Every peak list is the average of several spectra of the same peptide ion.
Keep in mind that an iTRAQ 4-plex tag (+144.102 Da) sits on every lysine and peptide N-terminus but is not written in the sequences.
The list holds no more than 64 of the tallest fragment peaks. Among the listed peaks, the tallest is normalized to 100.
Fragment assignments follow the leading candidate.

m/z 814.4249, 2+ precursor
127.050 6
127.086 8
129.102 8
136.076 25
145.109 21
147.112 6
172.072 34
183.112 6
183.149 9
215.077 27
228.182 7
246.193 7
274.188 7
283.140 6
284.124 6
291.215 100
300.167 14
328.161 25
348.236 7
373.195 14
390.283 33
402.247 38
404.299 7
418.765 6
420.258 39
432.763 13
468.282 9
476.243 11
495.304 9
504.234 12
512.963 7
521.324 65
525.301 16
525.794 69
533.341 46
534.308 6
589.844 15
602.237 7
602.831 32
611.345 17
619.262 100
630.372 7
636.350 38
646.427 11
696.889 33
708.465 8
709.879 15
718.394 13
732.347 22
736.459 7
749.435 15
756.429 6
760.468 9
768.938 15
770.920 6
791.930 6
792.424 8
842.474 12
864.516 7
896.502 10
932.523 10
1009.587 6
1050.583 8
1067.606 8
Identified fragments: 291.22 (y1 +K), 390.28 (y2 +V), 521.32 (y3 +M), 636.35 (y4 +D), 749.44 (y5 +I), 896.50 (y6 +F), 1009.59 (y7 +L), 373.20 (b2 +NN), 504.23 (b3 +M), 619.26 (b4 +D), 732.35 (b5 +L), 274.19 (y1-NH3), 602.24 (b4-NH3), 476.24 (a3), 145.11 (whole tag)
Candidate: NNMDLFIDMVK
Assignment confidence: high, 99%
Competing matches: -
Formula: C66[13C]6H118N16[15N]2O20S2 | Theoretical neutral mass: 1626.8353 Da | Matched intensity: 39% | Protein: Serine-repeat antigen protein 6 (SERA6, Q9TY96) | Location: 761-771 | Taxon: Plasmodium falciparum

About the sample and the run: This one is from Plasmodium falciparum. Precursor fragmentation: HCD.